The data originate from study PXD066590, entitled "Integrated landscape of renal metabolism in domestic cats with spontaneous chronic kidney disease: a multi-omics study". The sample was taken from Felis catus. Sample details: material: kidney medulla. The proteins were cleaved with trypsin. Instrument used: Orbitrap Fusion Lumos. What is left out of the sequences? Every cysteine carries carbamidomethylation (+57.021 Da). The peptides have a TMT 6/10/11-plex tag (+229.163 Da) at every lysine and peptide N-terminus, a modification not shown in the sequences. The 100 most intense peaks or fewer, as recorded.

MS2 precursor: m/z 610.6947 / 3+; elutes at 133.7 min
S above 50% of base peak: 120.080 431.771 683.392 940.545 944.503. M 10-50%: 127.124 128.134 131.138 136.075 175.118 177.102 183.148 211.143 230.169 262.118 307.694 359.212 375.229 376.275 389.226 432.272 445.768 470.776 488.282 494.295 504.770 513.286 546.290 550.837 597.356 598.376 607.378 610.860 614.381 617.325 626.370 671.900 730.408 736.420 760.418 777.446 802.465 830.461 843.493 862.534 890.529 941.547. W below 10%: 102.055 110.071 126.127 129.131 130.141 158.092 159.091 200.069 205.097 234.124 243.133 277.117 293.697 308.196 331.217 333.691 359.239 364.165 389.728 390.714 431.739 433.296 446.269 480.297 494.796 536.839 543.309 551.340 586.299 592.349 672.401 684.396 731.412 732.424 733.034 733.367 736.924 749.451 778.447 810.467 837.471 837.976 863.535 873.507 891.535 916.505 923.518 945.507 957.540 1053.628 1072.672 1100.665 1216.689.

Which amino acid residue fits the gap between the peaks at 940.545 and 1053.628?
The peaks are 113.083 apart, matching leucine or isoleucine (L/I) with residue mass 113.084.

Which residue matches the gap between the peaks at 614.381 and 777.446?
It works out to 163.065, which fits tyrosine (Y) (residue mass 163.063).

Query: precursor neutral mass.
1829.062 Da, calculated as (m/z − 1.00728) × 3.

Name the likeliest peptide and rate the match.
RVEYIPLLEEALR 99%

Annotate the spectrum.
  175.118 y1
  359.239 y3
  488.282 y4
  617.325 y5
  730.408 y6
  843.493 y7
  940.545 y8
  470.776 y8^2+
  1053.628 y9
  1216.689 y10
  614.381 b3
  307.694 b3^2+
  777.446 b4
  389.226 b4^2+
  890.529 b5
  445.768 b5^2+
  494.295 b6^2+
  1100.665 b7
  550.837 b7^2+
  607.378 b8^2+
  671.900 b9^2+
  736.420 b10^2+
  158.092 y1-NH3
  923.518 y8-NH3
  597.356 b3-NH3
  760.418 b4-NH3
  873.507 b5-NH3
  598.376 b8-H2O^2+
  749.451 a4
  862.534 a5
  1072.672 a7
  183.148 internal IP-CO
  211.143 internal IP
  243.133 internal LE
  102.055 imm E
  136.075 imm Y
  230.169 tag ion
  126.127 reporter ion
  127.124 reporter ion
  128.134 reporter ion
  129.131 reporter ion
  130.141 reporter ion
  131.138 reporter ion
  308.196 b3^2+ M+1
  389.728 b4^2+ M+1
  446.269 b5^2+ M+1
  494.796 b6^2+ M+1
  551.340 b7^2+ M+1
  672.401 b9^2+ M+1
  731.412 y6 M+1
  736.924 b10^2+ M+1
  778.447 b4 M+1
  863.535 a5 M+1
  891.535 b5 M+1
  941.547 y8 M+1

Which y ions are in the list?
y1, y3, y4, y5, y6, y7, y8, y9 and y10.

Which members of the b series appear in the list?
b3, b4, b5, b6, b7, b8, b9 and b10.

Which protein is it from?
Acyl-CoA synthetase short-chain family member 3, mitochondrial (ACSS3, A0ABI7XHX6), residues 328 to 340.

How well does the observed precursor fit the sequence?
The m/z should be 610.6944 in theory, so the error is +0.5 ppm.